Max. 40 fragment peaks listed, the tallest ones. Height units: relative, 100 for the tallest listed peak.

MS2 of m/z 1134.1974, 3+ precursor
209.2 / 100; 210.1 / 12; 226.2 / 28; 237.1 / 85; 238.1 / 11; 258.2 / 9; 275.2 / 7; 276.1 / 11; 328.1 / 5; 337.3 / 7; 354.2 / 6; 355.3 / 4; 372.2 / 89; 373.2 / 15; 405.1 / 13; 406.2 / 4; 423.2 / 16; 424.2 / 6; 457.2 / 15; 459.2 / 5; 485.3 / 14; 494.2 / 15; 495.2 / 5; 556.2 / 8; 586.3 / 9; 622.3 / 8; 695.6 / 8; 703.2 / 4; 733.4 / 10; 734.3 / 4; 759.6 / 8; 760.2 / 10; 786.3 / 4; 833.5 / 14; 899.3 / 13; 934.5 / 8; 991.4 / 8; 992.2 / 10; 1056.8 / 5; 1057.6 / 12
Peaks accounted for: y2 +QK (275.2), y3 +P (372.2), y4 +L (485.3), y5 +T (586.3), y6 +F (733.4), b2 +HV (237.1), b3 +W (423.2), b4 +A (494.2), b5++ +G (276.1), b6 +A (622.3), b15++ (760.2), b16++ +F (833.5), b17++ +M (899.3), b18++ +A (934.5), b19++ +N (991.4), b20++ +M (1056.8), y2-NH3 (258.2), y3-H2O (354.2), a2 (209.2), y3 isotope (373.2), b3 isotope (424.2), b4 isotope (495.2), y6 isotope (734.3)
Sequences that fit:
* HVWAGAGSVNESGHEFMANMPTEEVFTLPQK (firm)
Modified residues: none | Elemental formula: C150H222N40O47S2 | Intensity explained: 74% | Bonds covered: 16 of 30 | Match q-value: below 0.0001 | From protein: Aminopeptidase AmpS (ampS, P39762) | Residues: 227-257 | Observed mass: 3399.570 Da

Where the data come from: The sample analysed here came from Bacillus subtilis subsp. subtilis NCIB 3610 = ATCC 6051 = DSM 10. Proteins were proteolysed with trypsin. The fragments were produced by HCD. Fragment tolerance: 0.5 m/z.